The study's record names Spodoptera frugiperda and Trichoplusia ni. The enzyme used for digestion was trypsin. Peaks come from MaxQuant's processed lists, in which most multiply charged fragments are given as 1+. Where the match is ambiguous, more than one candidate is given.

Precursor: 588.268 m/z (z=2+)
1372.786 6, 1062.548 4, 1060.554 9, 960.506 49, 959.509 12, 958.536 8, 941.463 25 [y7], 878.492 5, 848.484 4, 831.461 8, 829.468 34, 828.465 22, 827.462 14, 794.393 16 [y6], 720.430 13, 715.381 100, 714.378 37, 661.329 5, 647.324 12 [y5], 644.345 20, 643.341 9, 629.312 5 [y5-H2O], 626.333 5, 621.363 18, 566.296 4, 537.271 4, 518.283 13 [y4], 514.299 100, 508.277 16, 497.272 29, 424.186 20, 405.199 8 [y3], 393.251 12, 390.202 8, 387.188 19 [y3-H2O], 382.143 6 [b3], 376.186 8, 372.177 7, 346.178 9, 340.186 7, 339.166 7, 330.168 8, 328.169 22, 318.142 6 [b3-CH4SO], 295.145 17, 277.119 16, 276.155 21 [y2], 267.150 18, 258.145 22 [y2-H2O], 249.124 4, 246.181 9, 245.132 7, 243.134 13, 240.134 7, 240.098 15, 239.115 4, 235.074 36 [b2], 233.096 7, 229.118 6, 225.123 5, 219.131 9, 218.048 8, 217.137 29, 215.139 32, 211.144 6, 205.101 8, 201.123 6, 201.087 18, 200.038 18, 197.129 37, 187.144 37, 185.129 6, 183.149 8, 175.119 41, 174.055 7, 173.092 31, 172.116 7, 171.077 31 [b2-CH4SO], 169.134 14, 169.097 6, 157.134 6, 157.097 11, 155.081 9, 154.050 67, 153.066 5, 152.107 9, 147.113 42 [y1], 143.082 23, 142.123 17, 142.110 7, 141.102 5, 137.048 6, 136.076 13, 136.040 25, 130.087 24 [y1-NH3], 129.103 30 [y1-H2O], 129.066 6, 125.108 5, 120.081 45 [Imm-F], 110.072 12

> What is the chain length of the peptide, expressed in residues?
Length: 9 residues.

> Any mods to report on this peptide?
Yes, this peptide has oxidation on M2.

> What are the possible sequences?
SM[Oxidation]FFELEEK
P(correct): 0.99

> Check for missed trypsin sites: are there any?
No, none.